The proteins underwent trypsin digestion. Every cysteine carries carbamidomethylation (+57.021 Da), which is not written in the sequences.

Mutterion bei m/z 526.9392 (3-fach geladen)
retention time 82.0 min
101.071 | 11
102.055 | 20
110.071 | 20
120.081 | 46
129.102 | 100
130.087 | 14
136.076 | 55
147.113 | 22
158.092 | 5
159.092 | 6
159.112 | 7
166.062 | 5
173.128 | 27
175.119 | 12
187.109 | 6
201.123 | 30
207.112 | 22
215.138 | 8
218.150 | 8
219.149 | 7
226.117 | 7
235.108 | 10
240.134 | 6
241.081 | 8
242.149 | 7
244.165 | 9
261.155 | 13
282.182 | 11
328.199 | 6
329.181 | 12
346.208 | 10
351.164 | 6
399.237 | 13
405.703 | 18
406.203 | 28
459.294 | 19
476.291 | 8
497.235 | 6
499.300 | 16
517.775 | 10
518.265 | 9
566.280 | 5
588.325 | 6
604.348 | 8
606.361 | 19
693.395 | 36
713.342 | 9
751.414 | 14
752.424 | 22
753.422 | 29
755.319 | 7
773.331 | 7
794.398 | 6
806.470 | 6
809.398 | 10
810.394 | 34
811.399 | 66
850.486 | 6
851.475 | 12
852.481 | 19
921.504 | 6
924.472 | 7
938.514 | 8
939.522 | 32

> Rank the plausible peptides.
EKQEEELSFLQAK (confidence 99%)

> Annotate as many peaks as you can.
m/z 101.071: Imm-Q
m/z 102.055: a1
m/z 120.081: Imm-F
m/z 129.102: y1-H2O
m/z 130.087: y1-NH3
m/z 147.113: y1
m/z 201.123: y2-NH3
m/z 218.150: y2
m/z 240.134: b2-H2O
m/z 328.199: y3-H2O
m/z 329.181: y3-NH3
m/z 346.208: y3
m/z 459.294: y4
m/z 497.235: b4-H2O
m/z 606.361: y5
m/z 693.395: y6
m/z 755.319: b6-H2O
m/z 773.331: b6
m/z 806.470: y7

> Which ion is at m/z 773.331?
It is b6 at m/z 773.331: the first 6 residues (EKQEEE), charge 1+.